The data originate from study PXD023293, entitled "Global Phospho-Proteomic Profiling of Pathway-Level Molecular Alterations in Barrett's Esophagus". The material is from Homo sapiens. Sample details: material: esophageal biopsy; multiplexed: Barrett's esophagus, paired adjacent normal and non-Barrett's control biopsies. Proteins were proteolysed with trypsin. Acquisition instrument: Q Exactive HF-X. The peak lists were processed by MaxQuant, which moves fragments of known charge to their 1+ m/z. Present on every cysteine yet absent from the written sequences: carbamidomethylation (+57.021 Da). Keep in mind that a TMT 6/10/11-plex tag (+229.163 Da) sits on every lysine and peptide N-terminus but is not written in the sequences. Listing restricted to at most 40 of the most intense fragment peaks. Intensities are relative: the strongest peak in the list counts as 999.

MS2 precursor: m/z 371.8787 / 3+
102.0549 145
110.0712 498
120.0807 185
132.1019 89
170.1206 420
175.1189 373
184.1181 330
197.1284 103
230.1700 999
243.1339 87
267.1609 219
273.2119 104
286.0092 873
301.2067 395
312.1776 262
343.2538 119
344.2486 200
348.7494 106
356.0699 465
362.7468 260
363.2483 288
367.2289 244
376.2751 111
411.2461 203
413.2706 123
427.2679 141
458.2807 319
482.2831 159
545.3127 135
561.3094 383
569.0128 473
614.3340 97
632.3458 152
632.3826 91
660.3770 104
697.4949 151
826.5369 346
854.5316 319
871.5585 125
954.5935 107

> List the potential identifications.
LDSSAVHR
ID confidence: secure, 99%

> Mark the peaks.
110.0712: immonium H, 175.1189: y1, 230.1700: cleaved tag, 312.1776: y2, 343.2538: b1, 411.2461: y3, 458.2807: b2, 482.2831: y4, 545.3127: b3, 614.3340: b4-H2O, 632.3458: b4

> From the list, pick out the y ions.
y1, y2, y3 and y4.

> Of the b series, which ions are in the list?
b1, b2, b3 and b4.

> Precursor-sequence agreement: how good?
+0.1 ppm, based on a calculated m/z of 371.8786.